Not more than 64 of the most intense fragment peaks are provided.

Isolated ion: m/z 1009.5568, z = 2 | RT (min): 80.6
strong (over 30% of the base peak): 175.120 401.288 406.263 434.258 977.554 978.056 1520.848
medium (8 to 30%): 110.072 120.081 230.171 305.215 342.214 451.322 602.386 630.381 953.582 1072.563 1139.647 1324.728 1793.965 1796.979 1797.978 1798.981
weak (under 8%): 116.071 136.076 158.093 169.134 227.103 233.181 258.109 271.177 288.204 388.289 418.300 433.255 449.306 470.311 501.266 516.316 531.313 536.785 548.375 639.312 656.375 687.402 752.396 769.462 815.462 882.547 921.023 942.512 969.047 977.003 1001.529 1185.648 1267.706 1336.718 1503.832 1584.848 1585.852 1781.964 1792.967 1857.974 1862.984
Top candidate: (tmtpro)-EPVGQGEALLGM(ox)DLLR, 99%
Formula: C81[13C]7H149N21[15N]2O28S
Calculated monoisotopic mass: 2017.0839 Da
Bonds covered: 12 of 15
From protein: Secernin-2 (Scrn2, Q8VCA8)
Observed mass: 2017.099 Da
Assigned peaks: [(434.258, "b1"), (978.056, "precursor-CH4SO++ M+1"), (1520.848, "y15-CH4SO"), (175.120, "y1"), (401.288, "y3"), (977.554, "precursor-CH4SO++"), (406.263, "a1"), (305.215, "tag ion"), (1324.728, "y13-CH4SO"), (630.381, "b3"), (1139.647, "y11-CH4SO"), (953.582, "y9-CH4SO"), (1072.563, "b8"), (602.386, "a3"), (656.375, "y6-CH4SO"), (815.462, "b5"), (531.313, "b2"), (516.316, "y4"), (1001.529, "b7"), (1185.648, "b9"), (769.462, "y7-CH4SO"), (1585.852, "y15 M+1"), (158.093, "y1-NH3"), (271.177, "y2-NH3"), (1584.848, "y15"), (687.402, "b4"), (882.547, "y8-CH4SO"), (1267.706, "y12-CH4SO"), (288.204, "y2"), (258.109, "int. GEA")]

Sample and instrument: The sample under study is from Mus musculus. Recorded for this sample: run type: fraction series; material: liver; fraction: 40. For digestion, trypsin was used. MS instrument: Orbitrap Exploris 480 | fragmentation: HCD.